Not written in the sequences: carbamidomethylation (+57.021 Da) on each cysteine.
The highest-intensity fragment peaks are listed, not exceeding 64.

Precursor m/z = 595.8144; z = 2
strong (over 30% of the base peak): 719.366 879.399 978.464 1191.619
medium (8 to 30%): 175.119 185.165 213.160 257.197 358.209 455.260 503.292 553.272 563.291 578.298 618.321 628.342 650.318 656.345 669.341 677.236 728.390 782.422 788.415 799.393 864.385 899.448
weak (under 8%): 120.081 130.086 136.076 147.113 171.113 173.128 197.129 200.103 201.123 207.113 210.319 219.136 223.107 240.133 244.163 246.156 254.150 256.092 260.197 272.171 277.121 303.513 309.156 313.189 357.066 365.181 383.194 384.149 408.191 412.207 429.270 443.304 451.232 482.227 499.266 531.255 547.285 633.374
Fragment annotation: 175.12 = y_1, 246.16 = y_2, 503.29 = y_5, 618.32 = y_6, 719.37 = y_7, 879.40 = y_8, 978.46 = y_9, 213.16 = b_2, 185.17 = a_2, 171.11 = int(VA)
Possible peptides: {"VLVCTDSVAAR": "99%"}
Mods: only the fixed ones; Bond coverage: 7 of 10; Species: Chlamydomonas reinhardtii; Residues whose order the peaks leave open: V1-L2, S7-A9

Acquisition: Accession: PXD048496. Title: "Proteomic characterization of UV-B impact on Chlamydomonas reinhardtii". The material is from Chlamydomonas reinhardtii. Proteolysis was carried out with trypsin. Source instrument: Q Exactive HF.